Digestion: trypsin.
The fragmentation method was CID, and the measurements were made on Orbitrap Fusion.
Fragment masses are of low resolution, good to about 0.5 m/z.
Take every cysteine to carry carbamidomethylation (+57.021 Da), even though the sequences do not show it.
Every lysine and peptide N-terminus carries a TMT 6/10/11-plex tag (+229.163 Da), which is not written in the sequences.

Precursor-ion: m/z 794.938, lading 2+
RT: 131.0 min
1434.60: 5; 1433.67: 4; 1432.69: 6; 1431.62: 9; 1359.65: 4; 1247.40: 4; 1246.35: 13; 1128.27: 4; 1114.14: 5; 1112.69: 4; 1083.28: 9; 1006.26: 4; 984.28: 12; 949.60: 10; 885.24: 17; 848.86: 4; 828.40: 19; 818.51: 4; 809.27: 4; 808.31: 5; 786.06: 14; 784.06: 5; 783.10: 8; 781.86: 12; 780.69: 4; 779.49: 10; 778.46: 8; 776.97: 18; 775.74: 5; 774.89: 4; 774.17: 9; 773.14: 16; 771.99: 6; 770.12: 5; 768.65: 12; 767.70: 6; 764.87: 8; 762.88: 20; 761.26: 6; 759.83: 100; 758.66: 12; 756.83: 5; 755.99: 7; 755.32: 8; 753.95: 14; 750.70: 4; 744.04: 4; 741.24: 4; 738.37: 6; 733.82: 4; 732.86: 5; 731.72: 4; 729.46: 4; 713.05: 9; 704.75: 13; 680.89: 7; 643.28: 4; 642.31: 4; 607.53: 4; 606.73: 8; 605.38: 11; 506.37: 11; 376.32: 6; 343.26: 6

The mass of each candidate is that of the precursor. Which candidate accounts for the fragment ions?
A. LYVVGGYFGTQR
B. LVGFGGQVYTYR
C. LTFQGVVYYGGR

LYVVGGYFGTQR, choice A. Series b and y, matched ions: 12 for A, 2 for B and 2 for C.

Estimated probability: 0.99
Marked peaks:
828.40	y7
885.24	y8
984.28	y9
1083.28	y10
1246.35	y11
343.26	b1
506.37	b2
605.38	b3
761.26	b5
818.51	b6
786.06	precursor-H2O++
1247.40	y11 isotope